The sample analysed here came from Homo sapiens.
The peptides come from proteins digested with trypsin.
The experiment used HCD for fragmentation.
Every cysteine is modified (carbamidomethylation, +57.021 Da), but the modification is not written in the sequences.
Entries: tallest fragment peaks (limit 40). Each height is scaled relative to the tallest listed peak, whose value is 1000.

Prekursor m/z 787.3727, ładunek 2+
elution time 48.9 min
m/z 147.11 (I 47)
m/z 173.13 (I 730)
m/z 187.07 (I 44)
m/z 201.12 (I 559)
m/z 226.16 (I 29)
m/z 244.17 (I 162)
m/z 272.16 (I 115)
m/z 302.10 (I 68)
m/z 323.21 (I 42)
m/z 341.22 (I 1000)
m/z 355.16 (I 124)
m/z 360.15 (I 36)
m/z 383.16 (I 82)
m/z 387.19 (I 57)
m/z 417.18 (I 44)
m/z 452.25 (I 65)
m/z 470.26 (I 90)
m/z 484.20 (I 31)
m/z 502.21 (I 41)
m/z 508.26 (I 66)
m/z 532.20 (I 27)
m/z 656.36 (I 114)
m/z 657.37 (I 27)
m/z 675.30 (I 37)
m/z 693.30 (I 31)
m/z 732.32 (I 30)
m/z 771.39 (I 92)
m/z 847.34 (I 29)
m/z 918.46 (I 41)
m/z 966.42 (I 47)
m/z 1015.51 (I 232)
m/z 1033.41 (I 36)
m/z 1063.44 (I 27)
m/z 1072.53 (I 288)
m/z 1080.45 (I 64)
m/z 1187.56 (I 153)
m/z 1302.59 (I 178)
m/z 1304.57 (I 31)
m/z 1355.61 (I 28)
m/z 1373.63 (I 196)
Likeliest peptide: SLADDGPFDSVEPPK
Conf.: 99%
Molecular formula: C69H104N16O26 | Error: +0.1 ppm | Organism: Homo sapiens | Observed mass: 1572.731 Da
Annotated peaks: 147.11 [y1], 173.13 [a2], 187.07 [internal AD], 201.12 [b2], 226.16 [y2-H2O], 244.17 [y2], 272.16 [b3], 302.10 [internal ADD], 323.21 [y3-H2O], 341.22 [y3], 360.15 [internal PFD], 387.19 [b4], 417.18 [internal DGPF], 452.25 [y4-H2O], 470.26 [y4], 484.20 [b5-H2O], 502.21 [b5], 508.26 [y9++], 656.36 [y6], 675.30 [internal PFDSVE], 771.39 [y7], 1015.51 [y9], 1072.53 [y10], 1187.56 [y11], 1302.59 [y12], 1355.61 [y13-H2O], 1373.63 [y13]